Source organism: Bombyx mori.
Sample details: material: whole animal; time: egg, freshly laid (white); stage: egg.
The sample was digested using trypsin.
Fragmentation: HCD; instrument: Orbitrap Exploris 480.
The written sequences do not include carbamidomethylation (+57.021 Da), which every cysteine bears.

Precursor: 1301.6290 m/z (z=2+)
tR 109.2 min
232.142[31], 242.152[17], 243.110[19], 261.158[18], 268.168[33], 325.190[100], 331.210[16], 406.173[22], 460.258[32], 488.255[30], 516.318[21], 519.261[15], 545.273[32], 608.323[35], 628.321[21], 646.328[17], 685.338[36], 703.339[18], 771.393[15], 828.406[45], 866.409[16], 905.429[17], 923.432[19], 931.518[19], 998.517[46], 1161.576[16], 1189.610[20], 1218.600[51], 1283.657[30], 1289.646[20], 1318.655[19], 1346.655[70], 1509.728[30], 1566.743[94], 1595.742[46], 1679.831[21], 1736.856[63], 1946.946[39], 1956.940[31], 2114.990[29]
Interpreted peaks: y2 (232.142); b3 (268.168); b4 (325.190); y3 (331.210); a5 (460.258); b5 (488.255); b6 (545.273); y6 (608.323); b7-H2O (628.321); b7 (646.328); b8-H2O (685.338); b8 (703.339); y7 (771.393); y8 (828.406); b9 (866.409); b10-H2O (905.429); b10 (923.432); y10 (998.517); y11 (1161.576); y12 (1218.600); y13 (1289.646); y14 (1346.655); y15 (1509.728); y16 (1566.743); y17 (1679.831); y18 (1736.856); y20 (1956.940); y22 (2114.990)
Leading candidate: [Delta:H(2)C(2)]-AGLGYGTGYGLGYGAGYGLGYGGYVGR, 90%
Mods: an acetaldehyde adduct on the N-terminus
Theoretical neutral mass: 2601.2288 Da
Precursor mass error: +5.6 ppm
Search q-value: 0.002
Protein match: Chorion early-middle B (BmCho-125, A0A0K2S326)
Residues: 132-158
Species: Bombyx mori
Observed mass: 2601.243 Da